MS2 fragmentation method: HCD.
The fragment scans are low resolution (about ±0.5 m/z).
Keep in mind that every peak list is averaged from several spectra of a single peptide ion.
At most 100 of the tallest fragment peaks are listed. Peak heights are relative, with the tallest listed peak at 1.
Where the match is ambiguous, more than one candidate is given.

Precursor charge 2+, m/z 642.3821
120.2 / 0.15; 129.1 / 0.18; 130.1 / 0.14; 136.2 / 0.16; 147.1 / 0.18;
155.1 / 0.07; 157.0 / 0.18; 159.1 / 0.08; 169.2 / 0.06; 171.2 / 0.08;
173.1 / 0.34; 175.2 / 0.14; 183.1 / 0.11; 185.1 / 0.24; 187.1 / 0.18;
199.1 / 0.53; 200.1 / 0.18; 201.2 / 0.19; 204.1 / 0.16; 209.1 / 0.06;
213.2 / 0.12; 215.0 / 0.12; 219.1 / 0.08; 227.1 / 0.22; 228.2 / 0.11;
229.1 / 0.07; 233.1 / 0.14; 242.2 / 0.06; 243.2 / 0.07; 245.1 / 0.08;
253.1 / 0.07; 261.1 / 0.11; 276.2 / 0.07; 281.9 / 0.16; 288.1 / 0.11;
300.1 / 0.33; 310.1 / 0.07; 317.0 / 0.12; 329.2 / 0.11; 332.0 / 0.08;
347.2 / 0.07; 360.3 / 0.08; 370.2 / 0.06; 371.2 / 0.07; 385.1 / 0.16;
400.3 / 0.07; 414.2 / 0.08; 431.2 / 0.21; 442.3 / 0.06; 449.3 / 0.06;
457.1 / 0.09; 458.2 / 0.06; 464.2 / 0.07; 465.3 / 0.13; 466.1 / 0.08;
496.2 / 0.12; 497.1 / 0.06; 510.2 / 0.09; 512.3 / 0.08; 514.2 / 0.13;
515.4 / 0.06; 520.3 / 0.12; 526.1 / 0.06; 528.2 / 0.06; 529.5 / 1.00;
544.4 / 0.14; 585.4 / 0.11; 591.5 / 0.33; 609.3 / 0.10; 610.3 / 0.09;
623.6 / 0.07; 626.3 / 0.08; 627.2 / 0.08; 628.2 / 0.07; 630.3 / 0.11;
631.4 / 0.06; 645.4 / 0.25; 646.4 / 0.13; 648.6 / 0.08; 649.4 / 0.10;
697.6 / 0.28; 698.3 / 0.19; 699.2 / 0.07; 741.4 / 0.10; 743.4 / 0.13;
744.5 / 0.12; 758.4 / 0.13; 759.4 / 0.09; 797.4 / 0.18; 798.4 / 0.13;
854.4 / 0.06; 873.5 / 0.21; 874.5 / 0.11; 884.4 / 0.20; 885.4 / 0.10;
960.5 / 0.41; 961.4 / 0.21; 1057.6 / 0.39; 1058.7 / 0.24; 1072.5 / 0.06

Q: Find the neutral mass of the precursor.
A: Taking the proton mass 1.00728 off the m/z and then multiplying by 2 gives 1282.750 Da.

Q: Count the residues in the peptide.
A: 12 residues in total.

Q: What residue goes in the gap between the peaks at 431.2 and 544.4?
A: A residue mass of 113.1, that of leucine or isoleucine (L/I), matches the observed gap of 113.2.

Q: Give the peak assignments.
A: y_1-H2O at 129.1 | y_1 at 147.1 | a_2 at 199.1 | y_2 at 204.1 | b_2-H2O at 209.1 | b_2 at 227.1 | y_4-NH3 at 414.2 | y_4 at 431.2 | y_10(2+) at 529.5 | y_5 at 544.4 | y_6 at 645.4 | y_6 iso1 at 646.4 | y_7 at 758.4 | y_8 at 873.5 | y_8 iso1 at 874.5 | y_9 at 960.5 | y_9 iso1 at 961.4 | y_10 at 1057.6 | y_10 iso1 at 1058.7

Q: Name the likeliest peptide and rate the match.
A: ILPSDITINIGK (confidence 99%)

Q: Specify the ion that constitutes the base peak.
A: The ion y_10(2+) accounts for m/z 529.5: the last 10 residues (PSDITINIGK), charge 2+.

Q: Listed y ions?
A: y1, y2, y4, y5, y6, y7, y8, y9 and y10.

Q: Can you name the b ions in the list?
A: b2.